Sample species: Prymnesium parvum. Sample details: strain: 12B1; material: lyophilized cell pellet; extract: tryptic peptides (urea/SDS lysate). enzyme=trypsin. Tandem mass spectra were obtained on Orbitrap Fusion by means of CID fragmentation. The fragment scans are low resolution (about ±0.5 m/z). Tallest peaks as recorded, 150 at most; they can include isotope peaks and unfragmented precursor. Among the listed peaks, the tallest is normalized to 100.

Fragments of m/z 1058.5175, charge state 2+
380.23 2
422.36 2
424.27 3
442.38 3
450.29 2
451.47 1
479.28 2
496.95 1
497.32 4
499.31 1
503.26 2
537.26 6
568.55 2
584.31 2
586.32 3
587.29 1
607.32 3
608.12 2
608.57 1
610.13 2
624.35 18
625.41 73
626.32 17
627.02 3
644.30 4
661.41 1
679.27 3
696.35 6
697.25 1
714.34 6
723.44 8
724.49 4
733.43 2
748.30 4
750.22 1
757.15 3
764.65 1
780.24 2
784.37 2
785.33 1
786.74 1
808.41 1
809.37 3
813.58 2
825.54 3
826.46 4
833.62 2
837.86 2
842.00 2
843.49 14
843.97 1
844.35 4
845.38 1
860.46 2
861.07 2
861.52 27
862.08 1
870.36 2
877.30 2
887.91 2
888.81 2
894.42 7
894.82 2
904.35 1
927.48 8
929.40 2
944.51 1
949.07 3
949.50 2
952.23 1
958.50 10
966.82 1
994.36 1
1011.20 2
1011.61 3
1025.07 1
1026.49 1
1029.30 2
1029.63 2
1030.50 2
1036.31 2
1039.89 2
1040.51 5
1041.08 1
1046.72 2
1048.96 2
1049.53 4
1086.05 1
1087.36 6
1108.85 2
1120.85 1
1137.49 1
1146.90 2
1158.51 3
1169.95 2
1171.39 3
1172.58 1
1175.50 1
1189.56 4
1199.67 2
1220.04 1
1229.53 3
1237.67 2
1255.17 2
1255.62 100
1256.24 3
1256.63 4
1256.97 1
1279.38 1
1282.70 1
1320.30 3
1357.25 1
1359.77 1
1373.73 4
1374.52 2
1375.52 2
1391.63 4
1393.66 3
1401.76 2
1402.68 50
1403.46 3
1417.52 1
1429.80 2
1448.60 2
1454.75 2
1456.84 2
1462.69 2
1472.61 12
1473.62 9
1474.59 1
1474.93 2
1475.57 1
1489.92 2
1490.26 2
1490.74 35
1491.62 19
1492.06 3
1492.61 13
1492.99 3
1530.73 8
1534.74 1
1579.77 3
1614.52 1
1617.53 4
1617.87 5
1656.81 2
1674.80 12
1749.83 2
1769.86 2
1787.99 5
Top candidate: SLQLGSQFPAC(cam)GFVSSTTTK - confident, 99%
Theoretical neutral mass: 2115.0307 Da; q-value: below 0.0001; Protein: Phospholipase B-like (AB1Y20_011495, A0AB34IJY7); Taxon: Prymnesium parvum; Precursor neutral mass: 2115.020 Da; Stretches of unproven order: S1-Q3, G12-F13, S16-K20
Peak identities: 424.27 = b4-H2O; 442.38 = b4; 537.26 = y5; 586.32 = b6; 587.29 = b6 iso1; 607.32 = y6-NH3; 624.35 = y6; 696.35 = b7-H2O; 697.25 = b7-H2O iso1; 714.34 = b7; 723.44 = y7; 724.49 = y7 iso1; 809.37 = y15^2; 843.49 = b8-H2O; 861.52 = b8; 894.42 = y17^2; 927.48 = y9; 958.50 = b9; 1011.61 = b10-H2O; 1029.63 = b10; 1049.53 = prec-H2O^2; 1158.51 = y11; 1189.56 = b11; 1229.53 = b12-NH3; 1237.67 = y12-H2O; 1255.62 = y12; 1393.66 = b13; 1402.68 = y13; 1530.73 = y14; 1579.77 = b15; 1617.87 = y15; 1674.80 = y16; 1787.99 = y17